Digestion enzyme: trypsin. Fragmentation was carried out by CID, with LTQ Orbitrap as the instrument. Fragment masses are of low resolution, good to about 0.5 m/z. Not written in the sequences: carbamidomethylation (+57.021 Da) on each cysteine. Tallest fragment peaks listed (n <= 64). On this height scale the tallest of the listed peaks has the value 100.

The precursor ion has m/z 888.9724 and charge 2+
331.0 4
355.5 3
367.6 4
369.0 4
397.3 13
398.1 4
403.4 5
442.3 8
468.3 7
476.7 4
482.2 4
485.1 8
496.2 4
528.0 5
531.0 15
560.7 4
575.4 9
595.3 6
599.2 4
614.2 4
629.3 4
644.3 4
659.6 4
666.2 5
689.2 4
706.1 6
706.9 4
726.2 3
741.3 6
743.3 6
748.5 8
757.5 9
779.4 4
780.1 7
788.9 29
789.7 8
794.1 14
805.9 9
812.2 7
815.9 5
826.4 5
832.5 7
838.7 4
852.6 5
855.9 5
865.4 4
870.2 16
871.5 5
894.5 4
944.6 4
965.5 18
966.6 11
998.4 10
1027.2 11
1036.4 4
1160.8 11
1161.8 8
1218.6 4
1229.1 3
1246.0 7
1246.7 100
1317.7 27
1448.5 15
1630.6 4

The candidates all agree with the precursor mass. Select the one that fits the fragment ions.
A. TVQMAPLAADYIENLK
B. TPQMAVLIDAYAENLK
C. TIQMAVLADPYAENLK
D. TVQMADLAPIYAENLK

Option A. b and y ions matched in the spectrum: 17 for A, 7 for B, 4 for C and 8 for D.

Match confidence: probable
Matched peaks:
779.4	y6
894.5	y7
965.5	y8
1036.4	y9
575.4	y10++
1246.7	y11
1317.7	y12
1448.5	y13
788.9	y14++
531.0	b5
741.3	b7
812.2	b8
998.4	b10
1630.6	b15
485.1	y4-H2O
442.3	b4-H2O
865.4	b9-H2O
966.6	y8 13C